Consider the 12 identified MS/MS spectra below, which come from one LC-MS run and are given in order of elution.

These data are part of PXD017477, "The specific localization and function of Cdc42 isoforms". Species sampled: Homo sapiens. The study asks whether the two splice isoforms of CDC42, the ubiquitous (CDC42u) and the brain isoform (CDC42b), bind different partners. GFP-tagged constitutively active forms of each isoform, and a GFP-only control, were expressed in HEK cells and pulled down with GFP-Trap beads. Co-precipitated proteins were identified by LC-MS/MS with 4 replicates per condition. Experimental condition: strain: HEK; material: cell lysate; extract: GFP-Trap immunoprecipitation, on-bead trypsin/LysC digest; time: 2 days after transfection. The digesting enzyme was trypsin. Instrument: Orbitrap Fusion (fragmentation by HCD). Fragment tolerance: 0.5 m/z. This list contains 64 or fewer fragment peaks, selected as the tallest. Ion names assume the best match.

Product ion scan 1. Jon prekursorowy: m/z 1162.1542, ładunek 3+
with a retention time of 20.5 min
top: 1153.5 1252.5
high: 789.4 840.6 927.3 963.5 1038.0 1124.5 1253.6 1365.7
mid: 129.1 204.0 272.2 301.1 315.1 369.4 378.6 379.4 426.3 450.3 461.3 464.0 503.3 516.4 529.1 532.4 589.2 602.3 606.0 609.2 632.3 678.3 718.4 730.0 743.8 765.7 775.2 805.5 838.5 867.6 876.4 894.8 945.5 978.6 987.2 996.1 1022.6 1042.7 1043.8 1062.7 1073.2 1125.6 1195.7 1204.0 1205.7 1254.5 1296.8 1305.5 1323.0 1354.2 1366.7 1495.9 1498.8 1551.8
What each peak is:
129.1: y1-H2O
204.0: y2
461.3: y4
516.4: a6
532.4: y5
718.4: b8
775.2: b16(2+)
789.4: b9
840.6: y17(2+)
876.4: b10
945.5: b11-H2O
963.5: b11
987.2: b20-H2O(2+)
996.1: b20(2+)
1124.5: y11
1125.6: y11 M+1
1153.5: y22-H2O(2+)
1195.7: y12
1252.5: y13
1253.6: y13 M+1
1365.7: y14
1366.7: y14 M+1
1551.8: y16
Candidates, best first: {"KEGGGDSSASSPTEEEQEQGEIGACSDEGTAQEGK": "90%"}
Measured neutral mass: 3483.441 Da

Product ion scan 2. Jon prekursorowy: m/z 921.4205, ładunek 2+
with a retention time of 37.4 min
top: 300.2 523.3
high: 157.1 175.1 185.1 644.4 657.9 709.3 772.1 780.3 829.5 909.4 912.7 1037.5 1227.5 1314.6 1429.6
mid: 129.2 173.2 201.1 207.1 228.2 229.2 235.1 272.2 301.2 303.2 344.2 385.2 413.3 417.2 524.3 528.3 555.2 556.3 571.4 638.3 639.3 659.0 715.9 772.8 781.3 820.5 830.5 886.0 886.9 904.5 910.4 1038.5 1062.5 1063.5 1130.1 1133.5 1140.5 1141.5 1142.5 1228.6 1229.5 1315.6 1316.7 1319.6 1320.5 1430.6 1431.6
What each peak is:
157.1: a2 or y1-H2O
175.1: y1
185.1: b2
272.2: a3
300.2: b3
303.2: y2
385.2: a4
413.3: b4
523.3: y4
524.3: y4 M+1
528.3: b5
638.3: y5
639.3: y5 M+1
657.9: y12(2+)
709.3: y6
772.1: y14(2+)
780.3: y7
781.3: y7 M+1
820.5: y15-H2O(2+)
829.5: y15(2+)
886.0: y16(2+)
909.4: y8
910.4: y8 M+1
912.7: precursor-H2O(2+)
1037.5: y9
1038.5: y9 M+1
1062.5: b10
1063.5: b10 M+1
1133.5: b11
1140.5: y10
1141.5: y10 M+1
1227.5: y11
1228.6: y11 M+1
1314.6: y12
1315.6: y12 M+1
1319.6: b13
1320.5: b13 M+1
1429.6: y13
1430.6: y13 M+1
Candidates, best first: {"ALDLDSSCKEAADGYQR": "90%"}
Measured neutral mass: 1840.826 Da

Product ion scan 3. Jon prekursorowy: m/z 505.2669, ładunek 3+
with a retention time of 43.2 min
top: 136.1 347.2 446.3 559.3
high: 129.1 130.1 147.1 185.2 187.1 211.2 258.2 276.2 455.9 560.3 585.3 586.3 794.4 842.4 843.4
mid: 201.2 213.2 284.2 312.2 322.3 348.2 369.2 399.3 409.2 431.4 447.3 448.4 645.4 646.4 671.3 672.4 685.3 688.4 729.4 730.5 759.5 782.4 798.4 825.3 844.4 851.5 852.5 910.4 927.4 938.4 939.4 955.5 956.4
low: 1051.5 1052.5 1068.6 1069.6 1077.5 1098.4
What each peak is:
129.1: y1-H2O
136.1: Y immonium
147.1: y1
258.2: y2-H2O
276.2: y2
347.2: y3
446.3: y4
447.3: y4 M+1
559.3: y5
560.3: y5 M+1
671.3: b6
672.4: y6
729.4: y7
730.5: y7 M+1
825.3: b8-NH3
842.4: b8
843.4: b8 M+1
927.4: a9
938.4: b9-NH3
939.4: b9-NH3 M+1
955.5: b9
956.4: b9 M+1
1051.5: b10-NH3
1052.5: b10-NH3 M+1
1068.6: b10
1069.6: b10 M+1
Candidates, best first: {"YPHCAVNGLLVAEK": "90%"}
Measured neutral mass: 1512.779 Da

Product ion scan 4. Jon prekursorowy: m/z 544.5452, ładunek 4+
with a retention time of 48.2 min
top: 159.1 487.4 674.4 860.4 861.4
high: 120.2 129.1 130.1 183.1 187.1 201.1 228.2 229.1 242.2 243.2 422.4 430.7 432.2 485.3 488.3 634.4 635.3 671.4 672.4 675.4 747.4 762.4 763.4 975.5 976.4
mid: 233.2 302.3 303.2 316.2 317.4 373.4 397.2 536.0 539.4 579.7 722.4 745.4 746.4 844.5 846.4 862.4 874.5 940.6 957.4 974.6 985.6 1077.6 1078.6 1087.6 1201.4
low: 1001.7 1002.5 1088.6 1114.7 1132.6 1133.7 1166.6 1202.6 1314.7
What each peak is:
120.2: F immonium
129.1: y1-H2O
228.2: b2
303.2: y2
487.4: y4
539.4: y9(2+)
634.4: y5
745.4: y6-NH3
762.4: y6
763.4: y6 M+1
844.5: y7-NH3
974.6: y8 or y17(2+)
985.6: b9
1077.6: y9
1314.7: b12
Candidates, best first: {"VQLKQEDGSLCLVQFPSRK": "90%"}
Measured neutral mass: 2174.152 Da

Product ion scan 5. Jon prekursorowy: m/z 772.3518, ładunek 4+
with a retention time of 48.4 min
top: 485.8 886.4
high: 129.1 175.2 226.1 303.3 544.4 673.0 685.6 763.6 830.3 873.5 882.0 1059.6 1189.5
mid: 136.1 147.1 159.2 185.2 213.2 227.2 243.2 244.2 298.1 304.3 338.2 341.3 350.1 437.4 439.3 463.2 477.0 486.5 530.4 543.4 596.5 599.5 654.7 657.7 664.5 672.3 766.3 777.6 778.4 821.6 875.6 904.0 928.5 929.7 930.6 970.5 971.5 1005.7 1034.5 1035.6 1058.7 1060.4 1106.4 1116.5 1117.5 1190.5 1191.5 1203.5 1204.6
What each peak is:
175.2: y1
303.3: y2
338.2: y5(2+)
350.1: b3
437.4: y7(2+)
463.2: b4
485.8: y8(2+)
672.3: y11(2+)
873.5: y7
970.5: y8
1189.5: b10
1190.5: b10 M+1
1203.5: y20(2+)
Candidates, best first: {"DCMLMSHLEEPKVTEDEEPPTEQDKR": "90%"}
Measured neutral mass: 3085.378 Da

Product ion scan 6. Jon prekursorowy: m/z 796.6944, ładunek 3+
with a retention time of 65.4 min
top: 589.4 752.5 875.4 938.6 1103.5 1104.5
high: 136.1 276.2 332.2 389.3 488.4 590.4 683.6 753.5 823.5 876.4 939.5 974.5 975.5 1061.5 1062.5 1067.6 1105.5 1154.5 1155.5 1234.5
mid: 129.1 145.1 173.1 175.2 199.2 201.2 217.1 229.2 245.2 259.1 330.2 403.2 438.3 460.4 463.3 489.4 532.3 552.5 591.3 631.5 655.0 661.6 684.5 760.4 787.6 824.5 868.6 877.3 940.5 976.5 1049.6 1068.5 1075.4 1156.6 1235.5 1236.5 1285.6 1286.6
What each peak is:
136.1: Y immonium
175.2: y1
259.1: y2-NH3
276.2: y2
389.3: y3
438.3: b7(2+)
488.4: y4
489.4: y4 M+1
552.5: b9(2+)
589.4: y5
590.4: y5 M+1
631.5: b5
661.6: b11(2+)
752.5: y6
753.5: y6 M+1
760.4: b6
823.5: y7
824.5: y7 M+1
875.4: b7
876.4: b7 M+1
938.6: y8
939.5: y8 M+1
974.5: b8
975.5: b8 M+1
1049.6: y9-H2O
1067.6: y9
1068.5: y9 M+1
1103.5: b9
1104.5: b9 M+1
1154.5: y10
1155.5: y10 M+1
1234.5: b10
1235.5: b10 M+1
1285.6: y11
1286.6: y11 M+1
Candidates, best first: {"IRCEEEDVEMSEDAYTVLTR": "90%"}
Measured neutral mass: 2387.061 Da

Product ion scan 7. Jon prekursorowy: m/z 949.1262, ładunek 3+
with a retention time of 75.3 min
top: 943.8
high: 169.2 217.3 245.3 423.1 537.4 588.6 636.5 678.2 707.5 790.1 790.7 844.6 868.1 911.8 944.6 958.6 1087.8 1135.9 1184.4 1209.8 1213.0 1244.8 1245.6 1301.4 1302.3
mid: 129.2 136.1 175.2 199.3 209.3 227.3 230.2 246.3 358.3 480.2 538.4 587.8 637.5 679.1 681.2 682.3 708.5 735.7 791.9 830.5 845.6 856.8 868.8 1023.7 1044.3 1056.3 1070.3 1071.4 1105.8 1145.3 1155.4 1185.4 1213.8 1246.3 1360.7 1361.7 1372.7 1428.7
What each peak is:
175.2: y1
217.3: a2
227.3: b2-H2O
245.3: b2
358.3: b3
423.1: y8(2+)
537.4: y5
538.4: y5 M+1
587.8: y17(3+) or y11(2+)
636.5: y6
637.5: y6 M+1
681.2: y13(2+)
707.5: y7
708.5: y7 M+1
830.5: y23(3+)
844.6: y8
845.6: y8 M+1
868.1: y24(3+)
911.8: y25(3+)
958.6: y9
1070.3: b19(2+)
1087.8: y20(2+)
1105.8: b20(2+)
1145.3: y21(2+)
1155.4: b21(2+)
1244.8: y23(2+)
1301.4: y24(2+)
1360.7: y13
1361.7: y13 M+1
1372.7: b12
Candidates, best first: {"LMLAQDEERQASLADCLNHAVGFASR": "90%"}
Measured neutral mass: 2844.357 Da

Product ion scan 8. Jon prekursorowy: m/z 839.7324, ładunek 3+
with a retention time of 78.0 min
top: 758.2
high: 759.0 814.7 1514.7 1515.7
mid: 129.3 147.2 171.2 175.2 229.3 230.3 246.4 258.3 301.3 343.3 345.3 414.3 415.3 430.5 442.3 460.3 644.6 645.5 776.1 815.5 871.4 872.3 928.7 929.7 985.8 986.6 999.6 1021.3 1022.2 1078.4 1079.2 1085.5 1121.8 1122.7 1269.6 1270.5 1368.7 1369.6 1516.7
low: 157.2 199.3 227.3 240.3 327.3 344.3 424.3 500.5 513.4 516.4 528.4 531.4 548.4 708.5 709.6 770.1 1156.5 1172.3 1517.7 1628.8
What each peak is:
129.3: y1-H2O
147.2: y1
157.2: b2-H2O
175.2: b2
229.3: y2-NH3
246.4: y2
258.3: b3-H2O
345.3: b4-H2O
430.5: y4
460.3: b5-NH3
500.5: y8(2+)
528.4: y5-NH3
531.4: b6-NH3
548.4: b6
708.5: y6
758.2: y13(2+)
814.7: y14(2+)
871.4: y15(2+) or y7
928.7: y16(2+)
985.8: y17(2+)
999.6: y8
1021.3: y18(2+)
1078.4: y19(2+)
1121.8: y20(2+)
1172.3: y21(2+)
1514.7: y13
1515.7: y13 M+1
1628.8: b16-H2O
Candidates, best first: {"SSTSNANDIIPECADKYYDALVK": "90%"}
Measured neutral mass: 2516.175 Da

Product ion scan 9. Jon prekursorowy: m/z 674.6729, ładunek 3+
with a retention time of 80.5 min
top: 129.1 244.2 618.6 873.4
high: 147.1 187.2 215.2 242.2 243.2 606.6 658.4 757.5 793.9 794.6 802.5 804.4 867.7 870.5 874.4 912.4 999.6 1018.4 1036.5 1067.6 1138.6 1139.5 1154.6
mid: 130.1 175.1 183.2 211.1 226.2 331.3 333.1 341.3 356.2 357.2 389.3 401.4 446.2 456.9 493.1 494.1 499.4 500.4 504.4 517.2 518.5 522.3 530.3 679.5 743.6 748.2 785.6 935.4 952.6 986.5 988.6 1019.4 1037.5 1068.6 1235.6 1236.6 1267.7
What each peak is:
129.1: y1-H2O
147.1: y1
226.2: y2-H2O
244.2: y2
357.2: y3
389.3: b3
504.4: b4
658.4: b6-NH3
802.5: y7
804.4: b7
873.4: y8
874.4: y8 M+1
935.4: b8
986.5: y9
1018.4: b9-H2O
1019.4: b9-H2O M+1
1036.5: b9
1037.5: b9 M+1
Candidates, best first: {"KFLDGNEMTLADCNLLPK": "90%"}
Measured neutral mass: 2020.997 Da

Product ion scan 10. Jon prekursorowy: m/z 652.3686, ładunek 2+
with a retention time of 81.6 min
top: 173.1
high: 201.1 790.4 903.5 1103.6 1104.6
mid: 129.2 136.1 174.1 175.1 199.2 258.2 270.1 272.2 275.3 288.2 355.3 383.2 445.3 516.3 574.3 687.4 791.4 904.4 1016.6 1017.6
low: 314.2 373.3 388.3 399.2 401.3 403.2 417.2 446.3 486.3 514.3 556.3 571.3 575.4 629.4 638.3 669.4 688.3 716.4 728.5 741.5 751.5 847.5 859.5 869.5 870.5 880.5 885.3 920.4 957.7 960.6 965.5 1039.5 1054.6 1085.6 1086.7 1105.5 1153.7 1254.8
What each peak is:
129.2: y1-H2O
173.1: a2
201.1: b2
258.2: y2-NH3
270.1: b3-H2O
275.3: y2
288.2: b3
373.3: a4
383.2: b4-H2O
388.3: y3
401.3: b4
445.3: y4
446.3: y4 M+1
486.3: a5
514.3: b5
556.3: y5-H2O
574.3: y5
575.4: y5 M+1
669.4: y6-H2O
687.4: y6
688.3: y6 M+1
790.4: y7
791.4: y7 M+1
859.5: b8
903.5: y8
904.4: y8 M+1
1016.6: y9
1017.6: y9 M+1
1085.6: y10-H2O
1103.6: y10
1104.6: y10 M+1
Candidates, best first: {"SISLLCLEGLQK": "90%"}
Measured neutral mass: 1302.723 Da

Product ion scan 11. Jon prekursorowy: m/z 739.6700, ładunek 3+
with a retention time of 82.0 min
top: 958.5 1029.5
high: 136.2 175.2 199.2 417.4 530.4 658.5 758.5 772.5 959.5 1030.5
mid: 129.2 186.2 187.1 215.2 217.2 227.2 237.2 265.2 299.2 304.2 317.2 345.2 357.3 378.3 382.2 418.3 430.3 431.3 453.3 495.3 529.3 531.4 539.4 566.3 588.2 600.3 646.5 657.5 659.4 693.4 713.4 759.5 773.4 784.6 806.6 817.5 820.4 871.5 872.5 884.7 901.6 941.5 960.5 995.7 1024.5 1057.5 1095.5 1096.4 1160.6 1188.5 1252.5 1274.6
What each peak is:
136.2: Y immonium
175.2: y1
199.2: b2-H2O
217.2: b2
304.2: y2
417.4: y3
418.3: y3 M+1
495.3: b4
529.3: b9(2+)
530.4: y4
531.4: y4 M+1
566.3: b5
658.5: y5
659.4: y5 M+1
713.4: b6
772.5: y6
773.4: y6 M+1
817.5: y14-H2O(2+)
901.6: y7
958.5: y8
959.5: y8 M+1
1029.5: y9
1030.5: y9 M+1
1057.5: b9
1160.6: y10
1188.5: b10
1274.6: y11
Candidates, best first: {"LCYDAFTENMAGENQLLER": "90%"}
Measured neutral mass: 2215.988 Da

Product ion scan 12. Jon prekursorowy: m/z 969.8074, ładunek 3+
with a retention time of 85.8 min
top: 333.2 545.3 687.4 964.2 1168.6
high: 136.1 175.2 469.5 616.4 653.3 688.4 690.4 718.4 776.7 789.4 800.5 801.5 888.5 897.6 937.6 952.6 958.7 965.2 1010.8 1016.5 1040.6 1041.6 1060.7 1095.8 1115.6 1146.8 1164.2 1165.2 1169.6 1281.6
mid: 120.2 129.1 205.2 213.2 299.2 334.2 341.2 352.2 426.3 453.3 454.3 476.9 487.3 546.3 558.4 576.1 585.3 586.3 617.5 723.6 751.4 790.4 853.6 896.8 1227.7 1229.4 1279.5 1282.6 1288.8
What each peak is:
120.2: F immonium
136.1: Y immonium
175.2: y1
205.2: b2
333.2: y3
352.2: b3
453.3: b4
469.5: y9(2+)
545.3: y5
546.3: y5 M+1
558.4: b10(2+)
616.4: y6
617.5: y6 M+1
687.4: y7
688.4: y7 M+1
690.4: a6
718.4: b6
776.7: y21(3+)
789.4: b7
790.4: b7 M+1
800.5: y8
801.5: y8 M+1
888.5: b8
937.6: y9
964.2: precursor-H2O(3+)
1010.8: y18(2+)
1016.5: b9
1040.6: y10
1041.6: y10 M+1
1095.8: y20(2+)
1115.6: b10
1146.8: b20(2+)
1164.2: y21(2+)
1168.6: y11
1169.6: y11 M+1
1281.6: y12
1282.6: y12 M+1
Candidates, best first: {"GFFTQHAVQVFNSYIQCHLAAPDGTR": "90%"}
Measured neutral mass: 2906.400 Da